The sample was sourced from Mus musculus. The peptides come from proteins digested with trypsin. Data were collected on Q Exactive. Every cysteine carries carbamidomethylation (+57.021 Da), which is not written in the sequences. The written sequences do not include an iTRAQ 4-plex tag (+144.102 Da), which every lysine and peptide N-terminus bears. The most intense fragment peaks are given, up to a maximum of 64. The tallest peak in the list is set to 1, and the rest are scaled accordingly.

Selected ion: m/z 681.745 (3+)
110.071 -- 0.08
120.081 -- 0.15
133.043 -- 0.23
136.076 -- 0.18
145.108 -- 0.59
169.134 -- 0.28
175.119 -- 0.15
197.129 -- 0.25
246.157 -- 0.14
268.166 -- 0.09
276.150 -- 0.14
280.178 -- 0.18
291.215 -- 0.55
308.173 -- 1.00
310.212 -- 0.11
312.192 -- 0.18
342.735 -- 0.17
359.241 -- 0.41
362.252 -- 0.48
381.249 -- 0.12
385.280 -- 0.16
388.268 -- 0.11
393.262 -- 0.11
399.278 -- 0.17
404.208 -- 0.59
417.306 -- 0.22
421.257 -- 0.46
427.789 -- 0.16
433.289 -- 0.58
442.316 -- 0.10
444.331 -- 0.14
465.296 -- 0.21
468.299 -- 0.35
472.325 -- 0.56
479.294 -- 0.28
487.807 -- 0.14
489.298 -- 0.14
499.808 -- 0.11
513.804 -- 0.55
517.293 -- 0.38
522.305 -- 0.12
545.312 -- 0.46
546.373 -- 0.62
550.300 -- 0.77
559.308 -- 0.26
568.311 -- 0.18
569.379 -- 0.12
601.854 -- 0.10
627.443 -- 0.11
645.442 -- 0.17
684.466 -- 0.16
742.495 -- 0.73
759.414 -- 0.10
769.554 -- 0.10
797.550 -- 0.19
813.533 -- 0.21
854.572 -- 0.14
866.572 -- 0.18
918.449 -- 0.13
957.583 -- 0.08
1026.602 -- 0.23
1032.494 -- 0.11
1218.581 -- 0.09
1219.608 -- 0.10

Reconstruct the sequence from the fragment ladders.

The precursor is at m/z 681.745, its charge is 3+, and its neutral mass is 2042.213 Da.

y ions: C-terminus first, starting mass water plus a proton (19.018):
y1 291.215: +272.197 = K(+144.10)
y2 362.252: +71.037 = A
y3 433.289: +71.037 = A
y4 546.373: +113.084 = L/I
y5 645.442: +99.069 = V
y6 742.495: +97.053 = P
y7 813.533: +71.038 = A
From the last y ion to the whole peptide (MH+): 1229.69 = residues left unassigned

Reading the b ions from the N-terminus, with a proton (1.007) as the start:
b1 417.306: +416.299 = K(+144.10) with the terminal +144.10
b3 627.443: +210.137 = a gap that fits L/I + P (order open)
b4 684.466: +57.023 = G
b5 797.550: +113.084 = L/I
b6 957.583: +160.033 = C(+57.02)

Joining the ladders at b 957.583 and y 813.533: 273.11 = a gap that fits C(+57.02) + L/I, or S + W (order open)

The steps fix K(210.137 Da)GLC(273.11 Da)APVLAAK, where a mass stands for residues that they leave open. Any L could be I.

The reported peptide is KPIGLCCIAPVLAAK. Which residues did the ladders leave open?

210.137 = PI (calculated 210.137)
273.11 = C[+57.0215]I (calculated 273.115)
The peptide's calculated mass is 2042.211 Da.

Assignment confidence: very high
Peak annotations:
b7-H2O++ 550.300
y6 742.495
y4 546.373
intact tag 145.108
y3 433.289
y1 291.215
y2 362.252
b6++ 479.294
b7++ 559.308
immonium C(cam) 133.043
b1 417.306
y7 813.533
b5 797.550
b4++ 342.735
y5 645.442
b5++ 399.278
b4 684.466
int. PIGL 381.249
b3 627.443
int. PVL 310.212
a5 769.554
int. PIG 268.166
b6 957.583